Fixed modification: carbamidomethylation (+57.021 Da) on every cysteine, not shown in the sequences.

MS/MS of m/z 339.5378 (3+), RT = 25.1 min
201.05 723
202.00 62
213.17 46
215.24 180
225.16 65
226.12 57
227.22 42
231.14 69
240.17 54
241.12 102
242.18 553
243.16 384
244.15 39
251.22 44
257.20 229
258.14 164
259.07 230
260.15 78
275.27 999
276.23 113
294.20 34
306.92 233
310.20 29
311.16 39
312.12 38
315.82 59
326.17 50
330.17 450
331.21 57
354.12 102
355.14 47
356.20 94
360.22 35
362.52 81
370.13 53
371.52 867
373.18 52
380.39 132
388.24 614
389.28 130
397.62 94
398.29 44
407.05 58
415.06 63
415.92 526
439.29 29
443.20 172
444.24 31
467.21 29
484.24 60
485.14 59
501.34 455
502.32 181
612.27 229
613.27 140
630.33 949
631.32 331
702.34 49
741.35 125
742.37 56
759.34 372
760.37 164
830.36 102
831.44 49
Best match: SVAEEIIKK
How sure: 0.99
Modifications: none
Error: +0.2 ppm
Bond coverage: 6 of 8
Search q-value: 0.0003
Organism: Bacillus subtilis
Precursor neutral mass: 1015.592 Da
Order not fixed by the main ion series: S1-V2
What each peak is: y(2) 275.27; y(5) 630.33; b(7) 2+ 371.52; y(3) 388.24; y(7) 2+ 415.92; y(4) 501.34; y(6) 759.34; y(5) isotope 631.32; b(5) 2+ 259.07; y(2)-H2O 257.20; y(4) isotope 502.32; y(6) isotope 760.37; y(6) 2+ 380.39; y(3) isotope 389.28; y(7) 830.36; y(5) 2+ 315.82; b(3)-H2O 240.17; y(7) isotope 831.44; y(4) 2+ 251.22

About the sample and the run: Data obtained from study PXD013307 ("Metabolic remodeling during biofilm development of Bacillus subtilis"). The sample comes from Bacillus subtilis subsp. subtilis NCIB 3610 = ATCC 6051 = DSM 10. Cleaved with trypsin. Fragment ions were generated by HCD. Fragment m/z values are accurate only to about 0.5.